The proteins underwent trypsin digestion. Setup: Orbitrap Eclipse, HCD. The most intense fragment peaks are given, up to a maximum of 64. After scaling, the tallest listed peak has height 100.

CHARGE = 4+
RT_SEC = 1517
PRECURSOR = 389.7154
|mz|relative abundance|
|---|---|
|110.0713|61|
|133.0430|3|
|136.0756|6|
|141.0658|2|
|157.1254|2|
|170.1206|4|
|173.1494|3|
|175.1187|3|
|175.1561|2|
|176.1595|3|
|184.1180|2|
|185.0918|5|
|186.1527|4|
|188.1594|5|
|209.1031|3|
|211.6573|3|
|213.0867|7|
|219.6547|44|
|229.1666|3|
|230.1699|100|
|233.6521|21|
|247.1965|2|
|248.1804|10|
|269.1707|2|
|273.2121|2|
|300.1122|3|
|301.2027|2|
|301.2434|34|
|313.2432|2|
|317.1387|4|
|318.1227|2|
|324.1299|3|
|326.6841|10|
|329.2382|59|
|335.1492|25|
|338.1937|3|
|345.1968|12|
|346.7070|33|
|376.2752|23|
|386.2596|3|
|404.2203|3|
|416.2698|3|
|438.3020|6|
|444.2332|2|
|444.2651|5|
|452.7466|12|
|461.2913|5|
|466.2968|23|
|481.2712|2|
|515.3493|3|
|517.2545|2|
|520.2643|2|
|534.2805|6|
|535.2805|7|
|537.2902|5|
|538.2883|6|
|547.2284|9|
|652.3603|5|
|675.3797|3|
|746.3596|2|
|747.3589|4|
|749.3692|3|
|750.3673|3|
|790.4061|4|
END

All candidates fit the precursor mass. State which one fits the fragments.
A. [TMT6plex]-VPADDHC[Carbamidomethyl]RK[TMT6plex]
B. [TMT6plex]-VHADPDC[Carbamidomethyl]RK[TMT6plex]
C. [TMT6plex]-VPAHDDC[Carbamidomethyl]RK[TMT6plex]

B, sequence [TMT6plex]-VHADPDC[Carbamidomethyl]RK[TMT6plex]. Matched b and y ions by option: 3 for A, 10 for B and 4 for C.

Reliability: 0.99
Peak labels: 230.1699 [cleaved tag]; 110.0713 [immonium H]; 329.2382 [b1]; 301.2434 [a1]; 346.7070 [y3^2]; 466.2968 [b2]; 376.2752 [y1]; 233.6521 [b2^2]; 452.7466 [y5^2]; 326.6841 [b4^2]; 213.0867 [int(DP)]; 438.3020 [a2]; 652.3603 [b4]; 185.0918 [int(DP-CO)]; 790.4061 [y4-NH3]; 317.1387 [int(C[Carbamidomethyl]R)]; 338.1937 [y3-NH3^2]; 133.0430 [immonium C(cam)]; 515.3493 [y2-NH3]; 675.3797 [y3-NH3]; 324.1299 [int(HAD)]; 404.2203 [y4^2]; 209.1031 [int(HA)]; 444.2332 [y5-NH3^2]; 269.1707 [b3^2]